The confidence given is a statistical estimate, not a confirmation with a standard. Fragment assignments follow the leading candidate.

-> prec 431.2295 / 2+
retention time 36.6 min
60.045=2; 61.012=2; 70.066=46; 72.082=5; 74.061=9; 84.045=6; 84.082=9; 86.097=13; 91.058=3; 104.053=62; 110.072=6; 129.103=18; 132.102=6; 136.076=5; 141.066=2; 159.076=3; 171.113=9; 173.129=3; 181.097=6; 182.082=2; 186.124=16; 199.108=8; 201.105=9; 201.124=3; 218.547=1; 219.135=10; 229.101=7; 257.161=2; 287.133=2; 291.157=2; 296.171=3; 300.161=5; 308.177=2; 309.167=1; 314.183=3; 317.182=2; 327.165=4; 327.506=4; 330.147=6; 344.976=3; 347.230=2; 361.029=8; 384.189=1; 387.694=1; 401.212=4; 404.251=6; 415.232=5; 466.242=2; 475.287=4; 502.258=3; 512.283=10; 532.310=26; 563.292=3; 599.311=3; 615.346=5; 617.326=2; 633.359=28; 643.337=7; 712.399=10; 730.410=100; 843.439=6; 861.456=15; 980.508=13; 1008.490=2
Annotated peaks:
132.10: y(1) +L
219.14: y(2) +S
347.23: y(3) +K
404.25: y(4) +G
475.29: y(5) +A
532.31: y(6) +G
633.36: y(7) +T
317.18: y(7)²⁺
730.41: y(8) +P
229.10: b(2) +MP
330.15: b(3) +T
201.12: y(2)-H2O
615.35: y(7)-H2O
308.18: y(7)-H2O²⁺
712.40: y(8)-H2O
201.11: a(2)
861.46: precursor
141.07: TG-H2O internal
159.08: TG internal
171.11: PT-CO internal
181.10: PT-H2O internal
186.12: GK internal
199.11: PT internal
257.16: AGK internal
287.13: TGAG internal
314.18: GAGK internal
327.17: PTGA internal
384.19: PTGAG internal
512.28: PTGAGK internal
60.05: S immonium
70.07: P immonium
74.06: T immonium
84.08: K-NH3 immonium
86.10: L/I immonium
104.05: M immonium
What it could be:
1. MPTGAGKSL (99%)
Elemental formula: C36H64N10O12S
Mass error: +2.2 ppm
Bonds covered: 8 of 8
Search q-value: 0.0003
Taxon: Homo sapiens
Measured neutral mass: 860.444 Da

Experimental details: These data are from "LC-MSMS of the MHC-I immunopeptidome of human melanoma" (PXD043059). Taxonomy: Homo sapiens. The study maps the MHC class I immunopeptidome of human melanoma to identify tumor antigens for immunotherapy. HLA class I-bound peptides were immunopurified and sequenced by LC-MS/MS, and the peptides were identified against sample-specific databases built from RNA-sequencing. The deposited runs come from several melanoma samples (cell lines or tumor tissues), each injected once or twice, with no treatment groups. Recorded for this sample: extract: MHC class I immunoprecipitated peptides. Enzyme: none (no digestion step). Spectra were acquired on orbitrap.